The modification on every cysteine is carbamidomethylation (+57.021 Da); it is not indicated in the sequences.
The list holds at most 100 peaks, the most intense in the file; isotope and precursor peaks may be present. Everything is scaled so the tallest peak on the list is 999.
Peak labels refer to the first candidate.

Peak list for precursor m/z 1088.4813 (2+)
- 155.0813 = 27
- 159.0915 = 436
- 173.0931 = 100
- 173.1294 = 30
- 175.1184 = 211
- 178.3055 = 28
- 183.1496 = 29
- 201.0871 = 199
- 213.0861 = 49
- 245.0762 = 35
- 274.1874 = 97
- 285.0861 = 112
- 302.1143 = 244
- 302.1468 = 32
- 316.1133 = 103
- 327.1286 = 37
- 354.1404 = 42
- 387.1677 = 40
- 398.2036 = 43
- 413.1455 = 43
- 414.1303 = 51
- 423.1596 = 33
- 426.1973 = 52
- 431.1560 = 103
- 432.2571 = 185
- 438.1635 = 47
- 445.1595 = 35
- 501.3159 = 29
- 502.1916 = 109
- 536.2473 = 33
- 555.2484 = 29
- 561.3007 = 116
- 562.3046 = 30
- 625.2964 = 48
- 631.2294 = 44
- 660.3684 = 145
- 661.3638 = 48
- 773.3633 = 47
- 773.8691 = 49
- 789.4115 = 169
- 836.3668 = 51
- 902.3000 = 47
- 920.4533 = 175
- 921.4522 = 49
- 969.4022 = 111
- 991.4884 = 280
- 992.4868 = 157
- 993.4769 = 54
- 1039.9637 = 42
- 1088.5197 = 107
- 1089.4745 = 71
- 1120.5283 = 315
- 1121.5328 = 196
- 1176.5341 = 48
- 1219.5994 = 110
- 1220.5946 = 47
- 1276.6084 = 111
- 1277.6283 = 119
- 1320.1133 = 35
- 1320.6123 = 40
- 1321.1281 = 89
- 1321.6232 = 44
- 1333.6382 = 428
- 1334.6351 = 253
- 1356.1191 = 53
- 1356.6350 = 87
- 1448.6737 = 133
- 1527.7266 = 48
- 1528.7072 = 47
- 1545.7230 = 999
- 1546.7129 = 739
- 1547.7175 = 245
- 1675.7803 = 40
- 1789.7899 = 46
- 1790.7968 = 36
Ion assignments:
imm W 159.0915
a2 173.0931
y1 175.1184
b2 201.0871
int. PD 213.0861
int. DE 245.0762
y2 274.1874
int. WD 302.1143
int. PDGG 327.1286
b3 387.1677
int. EWD-H2O 413.1455
int. PDGGV 426.1973
int. EWD 431.1560
y4 432.2571
b4 502.1916
y5 561.3007
y5 isotope 562.3046
b5 631.2294
y6 660.3684
y15(2+) 773.3633
y15(2+) isotope 773.8691
y7 789.4115
y8 920.4533
y8 isotope 921.4522
y9 991.4884
y9 isotope 992.4868
y10 1120.5283
y10 isotope 1121.5328
y11 1219.5994
y11 isotope 1220.5946
y12 1276.6084
y13 1333.6382
y13 isotope 1334.6351
y14 1448.6737
y15-H2O 1527.7266
y15-NH3 1528.7072
y15 1545.7230
y17 1789.7899
y17 isotope 1790.7968
Suggested sequence: AEWDEPDGGVEAMEVESAVR [secure, 99%]
Modified residues: none | Precursor error: +2.5 ppm | Intensity explained: 68% | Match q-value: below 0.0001 | Source protein: Transglutaminase-like domain-containing protein (DPMN_180250, A0A9D4EDV7) | Location: 736-755 | Species: Dreissena polymorpha

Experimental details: The specimen is from Dreissena polymorpha. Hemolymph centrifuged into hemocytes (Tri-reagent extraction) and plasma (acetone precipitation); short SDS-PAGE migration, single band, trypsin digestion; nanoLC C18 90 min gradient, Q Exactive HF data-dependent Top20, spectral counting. Enzymatic digestion was performed using trypsin. Data acquired on Q Exactive HF.